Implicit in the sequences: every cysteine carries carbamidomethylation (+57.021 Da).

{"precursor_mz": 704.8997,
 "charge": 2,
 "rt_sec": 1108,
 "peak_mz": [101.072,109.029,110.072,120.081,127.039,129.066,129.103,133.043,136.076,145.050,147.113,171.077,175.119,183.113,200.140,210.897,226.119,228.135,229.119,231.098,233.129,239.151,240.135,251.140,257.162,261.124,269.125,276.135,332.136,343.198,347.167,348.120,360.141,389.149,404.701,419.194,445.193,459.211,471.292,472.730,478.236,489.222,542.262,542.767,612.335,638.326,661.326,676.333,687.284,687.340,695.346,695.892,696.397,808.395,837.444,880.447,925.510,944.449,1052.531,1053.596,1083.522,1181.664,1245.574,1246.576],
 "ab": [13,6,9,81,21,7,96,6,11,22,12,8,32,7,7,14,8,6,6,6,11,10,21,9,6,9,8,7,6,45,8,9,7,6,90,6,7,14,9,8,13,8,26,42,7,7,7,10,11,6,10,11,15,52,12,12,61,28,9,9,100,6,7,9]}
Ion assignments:
- y8, 925.51
- y1, 175.12
- p-NH3^2, 696.40
- a1, 101.07
- p-H2O^2, 695.89
- y9, 1053.60
- a2, 200.14
- b2, 228.14
- y10, 1181.66
First choice: QVQKPTIVEPNR
Match probability: 90%
Other possibilities: -
Modifications: none | Calculated monoisotopic mass: 1407.7834 Da | Precursor mass error: +1.0 ppm | Explained intensity: 14% | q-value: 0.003 | From protein: Anthrax toxin receptor 1-like (LOC116308319, A0A6P8JDL8) | Order not fixed by the main ion series: Q1-V2, P5-N11

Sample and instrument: Species sampled: Actinia fragacea. Experimental condition: extract: SDT buffer protein extract, trypsin digest. Cleaved with trypsin. Instrument: Q Exactive HF, HCD.